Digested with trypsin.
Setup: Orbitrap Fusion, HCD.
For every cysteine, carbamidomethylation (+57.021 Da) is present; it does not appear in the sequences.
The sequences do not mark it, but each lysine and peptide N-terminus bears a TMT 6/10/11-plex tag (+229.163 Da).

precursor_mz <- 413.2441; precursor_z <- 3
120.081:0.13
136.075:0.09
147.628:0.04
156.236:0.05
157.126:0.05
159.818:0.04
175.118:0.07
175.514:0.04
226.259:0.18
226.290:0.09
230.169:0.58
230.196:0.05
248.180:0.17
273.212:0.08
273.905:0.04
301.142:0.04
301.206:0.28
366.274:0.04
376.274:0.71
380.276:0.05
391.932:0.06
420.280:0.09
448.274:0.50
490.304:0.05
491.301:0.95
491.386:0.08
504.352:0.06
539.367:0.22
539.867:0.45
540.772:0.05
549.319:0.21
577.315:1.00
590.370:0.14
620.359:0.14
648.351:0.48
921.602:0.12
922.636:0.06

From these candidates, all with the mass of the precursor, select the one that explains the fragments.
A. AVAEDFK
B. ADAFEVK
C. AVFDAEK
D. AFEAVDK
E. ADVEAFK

Choice D (AFEAVDK).

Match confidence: 0.98
Explained peaks: 120.081 (immonium F), 230.169 (intact tag), 273.212 (a(1)), 301.206 (b(1)), 376.274 (y(1)), 420.280 (a(2)), 448.274 (b(2)), 491.301 (y(2)), 549.319 (a(3)), 577.315 (b(3)), 590.370 (y(3)), 620.359 (a(4)), 648.351 (b(4))